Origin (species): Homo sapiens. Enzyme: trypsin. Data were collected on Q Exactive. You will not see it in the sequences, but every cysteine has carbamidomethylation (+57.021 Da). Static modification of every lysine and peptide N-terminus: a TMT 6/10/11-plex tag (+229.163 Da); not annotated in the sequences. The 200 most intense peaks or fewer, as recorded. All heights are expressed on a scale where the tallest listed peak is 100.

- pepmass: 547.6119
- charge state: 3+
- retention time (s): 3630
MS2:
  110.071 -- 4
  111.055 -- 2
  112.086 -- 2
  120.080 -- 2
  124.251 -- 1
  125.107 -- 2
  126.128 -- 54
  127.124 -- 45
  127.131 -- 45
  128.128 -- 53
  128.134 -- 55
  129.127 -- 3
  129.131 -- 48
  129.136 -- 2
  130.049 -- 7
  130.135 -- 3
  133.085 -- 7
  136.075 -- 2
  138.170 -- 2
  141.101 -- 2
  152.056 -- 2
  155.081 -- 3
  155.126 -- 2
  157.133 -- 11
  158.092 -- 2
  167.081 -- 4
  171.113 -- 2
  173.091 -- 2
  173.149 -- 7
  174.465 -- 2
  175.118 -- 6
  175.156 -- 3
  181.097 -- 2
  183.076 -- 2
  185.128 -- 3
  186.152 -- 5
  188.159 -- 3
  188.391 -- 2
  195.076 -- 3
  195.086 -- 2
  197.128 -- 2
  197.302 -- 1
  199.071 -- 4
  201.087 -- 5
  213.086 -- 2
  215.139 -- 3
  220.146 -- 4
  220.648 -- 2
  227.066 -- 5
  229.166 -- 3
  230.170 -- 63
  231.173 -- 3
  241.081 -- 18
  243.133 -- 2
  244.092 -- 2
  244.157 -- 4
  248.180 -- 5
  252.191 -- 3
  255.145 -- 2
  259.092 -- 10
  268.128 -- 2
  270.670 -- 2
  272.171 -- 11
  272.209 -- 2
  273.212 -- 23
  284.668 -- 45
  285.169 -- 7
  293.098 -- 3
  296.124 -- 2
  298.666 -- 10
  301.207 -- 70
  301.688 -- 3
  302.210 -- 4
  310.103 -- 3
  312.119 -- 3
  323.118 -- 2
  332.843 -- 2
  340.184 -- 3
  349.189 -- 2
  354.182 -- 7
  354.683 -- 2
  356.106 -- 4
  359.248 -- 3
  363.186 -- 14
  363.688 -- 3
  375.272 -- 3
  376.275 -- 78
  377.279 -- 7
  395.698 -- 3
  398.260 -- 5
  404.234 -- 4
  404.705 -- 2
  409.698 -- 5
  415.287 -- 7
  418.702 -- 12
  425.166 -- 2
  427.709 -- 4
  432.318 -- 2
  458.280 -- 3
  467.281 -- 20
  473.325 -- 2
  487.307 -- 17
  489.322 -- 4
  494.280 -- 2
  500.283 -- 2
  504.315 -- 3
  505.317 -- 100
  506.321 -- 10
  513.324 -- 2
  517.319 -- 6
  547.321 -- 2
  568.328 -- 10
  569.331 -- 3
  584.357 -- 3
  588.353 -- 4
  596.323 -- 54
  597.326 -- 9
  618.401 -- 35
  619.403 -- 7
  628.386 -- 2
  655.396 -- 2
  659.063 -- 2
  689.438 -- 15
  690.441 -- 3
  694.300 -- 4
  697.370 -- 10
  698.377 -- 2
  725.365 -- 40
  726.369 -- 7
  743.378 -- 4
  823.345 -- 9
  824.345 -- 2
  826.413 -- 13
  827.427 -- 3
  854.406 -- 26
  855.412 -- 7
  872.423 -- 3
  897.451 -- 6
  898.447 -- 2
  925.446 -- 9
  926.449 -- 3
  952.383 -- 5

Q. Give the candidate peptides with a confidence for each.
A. APS[Phospho]EEEALEK
Conf.: 99%
Other contenders: -

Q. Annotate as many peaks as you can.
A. 376.275 is y1 +K; 505.317 is y2 +E; 618.401 is y3 +L; 689.438 is y4 +A; 301.207 is b1 +A; 398.260 is b2 +P; 694.300 is b4 +S[Phospho]E; 823.345 is b5 +E; 952.383 is b6 +E; 359.248 is y1-NH3; 487.307 is y2-H2O; 244.157 is y2-H2O²⁺; 467.281 is b3-H3PO4; 596.323 is b4-H3PO4; 725.365 is b5-H3PO4; 854.406 is b6-H3PO4; 925.446 is b7-H3PO4; 273.212 is a1; 157.133 is internal AL-CO; 173.091 is internal EA-CO; 183.076 is internal EA-H2O; 185.128 is internal AL; 201.087 is internal EA; 215.139 is internal LE-CO; 241.081 is internal EE-H2O; 243.133 is internal LE; 259.092 is internal EE; 230.170 is tag ion; 126.128 is reporter; 127.124 is reporter; 127.131 is reporter; 128.128 is reporter; 128.134 is reporter; 129.127 is reporter; 129.131 is reporter; 129.136 is reporter; 130.135 is reporter; 231.173 is tag ion 13C; 302.210 is b1 13C; 377.279 is y1 13C; 506.321 is y2 13C; 597.326 is b4-H3PO4 13C; 619.403 is y3 13C; 690.441 is y4 13C; 726.369 is b5-H3PO4 13C; 824.345 is b5 13C; 855.412 is b6-H3PO4 13C; 926.449 is b7-H3PO4 13C

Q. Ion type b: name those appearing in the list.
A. b1, b2, b4, b5 and b6.

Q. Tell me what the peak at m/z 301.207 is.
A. The peak at m/z 301.207 is the ion b1, which here means the first residue (A), charge 1+.

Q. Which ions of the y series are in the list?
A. y1, y2, y3 and y4.

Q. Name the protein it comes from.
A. Probable ATP-dependent RNA helicase DHX34 (DHX34, Q14147), residues 18 to 27.